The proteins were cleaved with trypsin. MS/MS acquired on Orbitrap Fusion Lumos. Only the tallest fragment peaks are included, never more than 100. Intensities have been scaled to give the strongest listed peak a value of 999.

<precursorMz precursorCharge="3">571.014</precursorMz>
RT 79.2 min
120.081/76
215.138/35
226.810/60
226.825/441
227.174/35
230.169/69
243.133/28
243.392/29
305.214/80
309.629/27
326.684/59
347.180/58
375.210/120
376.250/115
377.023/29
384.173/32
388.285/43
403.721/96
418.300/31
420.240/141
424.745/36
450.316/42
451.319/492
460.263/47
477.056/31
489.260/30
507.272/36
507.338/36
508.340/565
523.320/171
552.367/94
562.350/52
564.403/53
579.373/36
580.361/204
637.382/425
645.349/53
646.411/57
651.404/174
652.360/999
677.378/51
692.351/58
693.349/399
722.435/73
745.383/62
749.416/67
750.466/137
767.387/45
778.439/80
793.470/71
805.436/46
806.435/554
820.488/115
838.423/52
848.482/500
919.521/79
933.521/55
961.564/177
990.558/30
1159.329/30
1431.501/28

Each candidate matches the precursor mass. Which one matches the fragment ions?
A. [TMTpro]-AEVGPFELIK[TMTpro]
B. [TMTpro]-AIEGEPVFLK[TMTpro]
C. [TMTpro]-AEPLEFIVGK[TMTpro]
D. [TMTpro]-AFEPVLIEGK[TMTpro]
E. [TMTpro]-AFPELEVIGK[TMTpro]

D, namely [TMTpro]-AFEPVLIEGK[TMTpro].

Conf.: secure, 99%
Peak annotations: 451.319 y1 +K[TMTpro], 508.340 y2 +G, 637.382 y3 +E, 750.466 y4 +I, 376.250 b1 +[TMTpro]-A, 523.320 b2 +F, 652.360 b3 +E, 749.416 b4 +P, 848.482 b5 +V, 961.564 b6 +L, 820.488 a5, 215.138 IE-28 internal, 227.174 LI internal, 243.133 IE internal, 120.081 immonium F, 305.214 cleaved tag